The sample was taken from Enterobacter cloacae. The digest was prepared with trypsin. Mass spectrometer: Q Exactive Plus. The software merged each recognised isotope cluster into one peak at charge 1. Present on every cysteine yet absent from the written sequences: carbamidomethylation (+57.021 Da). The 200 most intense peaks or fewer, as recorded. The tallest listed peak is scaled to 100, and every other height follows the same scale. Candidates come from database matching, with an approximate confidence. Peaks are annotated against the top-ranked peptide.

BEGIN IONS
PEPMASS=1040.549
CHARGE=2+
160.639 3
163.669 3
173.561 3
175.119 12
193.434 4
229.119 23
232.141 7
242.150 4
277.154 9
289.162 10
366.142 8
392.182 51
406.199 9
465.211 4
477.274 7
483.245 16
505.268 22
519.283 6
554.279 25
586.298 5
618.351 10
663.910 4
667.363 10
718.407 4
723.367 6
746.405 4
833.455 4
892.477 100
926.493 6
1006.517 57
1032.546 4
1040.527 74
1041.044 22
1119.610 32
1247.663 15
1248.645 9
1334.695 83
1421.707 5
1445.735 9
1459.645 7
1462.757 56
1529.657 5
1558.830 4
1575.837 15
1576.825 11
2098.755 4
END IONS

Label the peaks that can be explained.
  175.119 y1
  229.119 b2
  232.141 y2
  242.150 LQ internal
  277.154 YL internal
  289.162 y3
  392.182 b3
  406.199 EYL internal
  477.274 a4
  483.245 y5
  505.268 b4
  519.283 EYLL internal
  554.279 y6
  618.351 b5
  667.363 y7
  723.367 y14-NH3++
  746.405 b6
  833.455 b7
  892.477 y9
  926.493 y17++
  1006.517 y10
  1119.610 y11
  1247.663 y12
  1334.695 y13
  1445.735 y14-NH3
  1462.757 y14
  1558.830 y15-NH3
  1575.837 y15

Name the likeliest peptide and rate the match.
VEYLLQSQINPQLAGHGGR
Estimated probability: 99%
Close rivals: none close